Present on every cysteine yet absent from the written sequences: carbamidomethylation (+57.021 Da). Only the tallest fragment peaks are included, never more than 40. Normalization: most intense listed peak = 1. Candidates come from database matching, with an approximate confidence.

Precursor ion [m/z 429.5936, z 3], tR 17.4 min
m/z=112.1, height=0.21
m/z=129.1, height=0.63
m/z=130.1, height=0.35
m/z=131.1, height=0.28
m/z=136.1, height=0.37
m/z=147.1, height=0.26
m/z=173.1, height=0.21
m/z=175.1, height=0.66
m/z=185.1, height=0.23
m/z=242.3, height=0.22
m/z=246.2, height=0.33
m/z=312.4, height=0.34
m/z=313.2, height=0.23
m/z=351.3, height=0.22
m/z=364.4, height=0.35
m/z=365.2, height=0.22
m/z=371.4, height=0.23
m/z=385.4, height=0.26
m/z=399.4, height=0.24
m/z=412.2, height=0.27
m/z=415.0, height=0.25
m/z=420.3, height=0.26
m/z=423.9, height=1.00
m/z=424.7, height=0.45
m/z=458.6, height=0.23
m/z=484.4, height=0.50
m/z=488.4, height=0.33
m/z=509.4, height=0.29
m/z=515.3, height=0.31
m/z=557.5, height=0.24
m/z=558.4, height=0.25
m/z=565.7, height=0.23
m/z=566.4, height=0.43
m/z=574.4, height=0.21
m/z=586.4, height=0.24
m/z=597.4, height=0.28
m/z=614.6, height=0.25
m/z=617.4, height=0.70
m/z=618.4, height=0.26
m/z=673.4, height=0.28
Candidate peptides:
1. RLTSGASLGLRR	secure
Molecular formula: C53H99N21O16
Theoretical neutral mass: 1285.7579 Da
Mass error: +0.9 ppm
Intensity explained: 35%
Backbone bonds with an ion: 6 of 11
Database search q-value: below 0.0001
Neutral mass: 1285.759 Da
Stretches of unproven order: R1-L2, S4-G5, L8-R11
Assigned peaks: y1 = 175.1; y5 = 614.6; y6(2+) = 351.3; y10(2+) = 509.4; b3 = 371.4; b5 = 515.3; b6 = 586.4; b7 = 673.4; y5-17 = 597.4; a1 = 129.1; a2 = 242.3; prec-18(3+) = 423.9

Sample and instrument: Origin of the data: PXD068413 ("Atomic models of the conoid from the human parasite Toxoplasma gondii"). Sample organism: Toxoplasma gondii. Digested with trypsin. Tandem mass spectra were obtained on Orbitrap Eclipse. Fragment masses are of low resolution, good to about 0.5 m/z.